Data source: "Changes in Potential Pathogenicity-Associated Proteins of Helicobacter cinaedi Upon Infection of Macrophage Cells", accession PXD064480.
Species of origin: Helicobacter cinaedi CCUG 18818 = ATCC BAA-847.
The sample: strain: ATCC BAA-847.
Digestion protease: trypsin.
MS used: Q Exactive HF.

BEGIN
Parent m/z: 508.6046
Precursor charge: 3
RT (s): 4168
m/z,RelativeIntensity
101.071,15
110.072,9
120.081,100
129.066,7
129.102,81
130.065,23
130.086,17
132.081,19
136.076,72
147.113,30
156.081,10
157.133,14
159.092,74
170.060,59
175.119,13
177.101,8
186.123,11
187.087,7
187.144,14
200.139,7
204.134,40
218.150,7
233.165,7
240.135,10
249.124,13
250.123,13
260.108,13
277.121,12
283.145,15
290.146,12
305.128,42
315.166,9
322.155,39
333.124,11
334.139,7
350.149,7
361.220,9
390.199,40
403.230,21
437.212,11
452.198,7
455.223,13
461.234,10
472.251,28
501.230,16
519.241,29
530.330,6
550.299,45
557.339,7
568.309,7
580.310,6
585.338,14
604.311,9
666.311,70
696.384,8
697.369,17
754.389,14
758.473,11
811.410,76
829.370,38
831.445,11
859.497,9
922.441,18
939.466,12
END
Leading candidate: KNTQIQGGFFIRD [99%]
Molecular formula: C68H106N20O20
Bonds covered: 8 of 12
From protein: Probable endolytic peptidoglycan transglycosylase RlpA (rlpA, A0ABN0B926)
Order taken from the database: K1-Q4, R12-D13
Fragment annotation: 290.146 -> y2, 403.230 -> y3, 550.299 -> y4, 697.369 -> y5, 754.389 -> y6, 811.410 -> y7, 939.466 -> y8, 472.251 -> b4, 585.338 -> b5, 922.441 -> y8-NH3, 461.234 -> y8-H2O^2, 455.223 -> b4-NH3, 568.309 -> b5-NH3, 557.339 -> a5, 101.071 -> immonium Q, 120.081 -> immonium F
Another precursor seems to contribute: WYFEGEGK (2+), giving 147.113 -> y1, 204.134 -> y2, 350.149 -> b2, 390.199 -> y4, 519.241 -> y5, 666.311 -> y6, 829.370 -> y7